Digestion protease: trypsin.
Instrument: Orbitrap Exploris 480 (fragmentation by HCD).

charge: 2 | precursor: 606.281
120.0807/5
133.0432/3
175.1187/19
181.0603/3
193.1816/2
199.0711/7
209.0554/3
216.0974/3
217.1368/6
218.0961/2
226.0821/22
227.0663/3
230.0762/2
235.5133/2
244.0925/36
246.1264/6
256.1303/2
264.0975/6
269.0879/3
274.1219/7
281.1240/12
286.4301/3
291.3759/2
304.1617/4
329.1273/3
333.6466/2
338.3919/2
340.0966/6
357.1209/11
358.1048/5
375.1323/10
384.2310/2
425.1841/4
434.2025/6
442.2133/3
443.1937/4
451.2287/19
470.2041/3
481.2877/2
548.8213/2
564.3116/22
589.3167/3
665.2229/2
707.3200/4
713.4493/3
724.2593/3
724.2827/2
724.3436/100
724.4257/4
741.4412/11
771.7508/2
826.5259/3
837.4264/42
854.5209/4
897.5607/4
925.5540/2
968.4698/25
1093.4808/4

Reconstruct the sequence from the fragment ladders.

The precursor m/z of 606.281 at charge 2+ translates to a neutral mass of 1210.547 Da.

Take water plus a proton (19.018) as the start and read the y series from the C-terminus:
y1 175.1187: +156.1009 = R
y2 304.1617: +129.0430 = E
y3 451.2287: +147.0670 = F
y4 564.3116: +113.0829 = L/I
y5 724.3436: +160.0320 = C(+57.02)
y6 837.4264: +113.0828 = L/I
y7 968.4698: +131.0434 = M
From the last y ion to the whole peptide (MH+): 243.08 = a gap that could be D + Q, or E + N, or G + W

Series: b; read from: N-terminus; start: a proton (1.007):
b2 244.0925: +243.0852 = a gap that could be D + Q, or E + N, or G + W
b3 375.1323: +131.0398 = M

Partial sequence: {243.0852}MLC(cam)LFER. Each L may be isoleucine.

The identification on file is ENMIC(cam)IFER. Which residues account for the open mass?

243.0852: EN, 243.086 by calculation
The peptide's calculated mass is 1210.547 Da.

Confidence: 0.99
Fragment annotation:
- imm F, 120.0807
- imm C(cam), 133.0432
- y1, 175.1187
- a2, 216.0974
- b2-H2O, 226.0821
- b2-NH3, 227.0663
- b2, 244.0925
- internal IC(cam)-CO, 246.1264
- internal IC(cam), 274.1219
- y2, 304.1617
- b3-H2O, 357.1209
- b3-NH3, 358.1048
- b3, 375.1323
- y3-NH3, 434.2025
- y3, 451.2287
- b4-H2O, 470.2041
- y4, 564.3116
- y5-NH3, 707.3200
- y5, 724.3436
- y6, 837.4264
- y7, 968.4698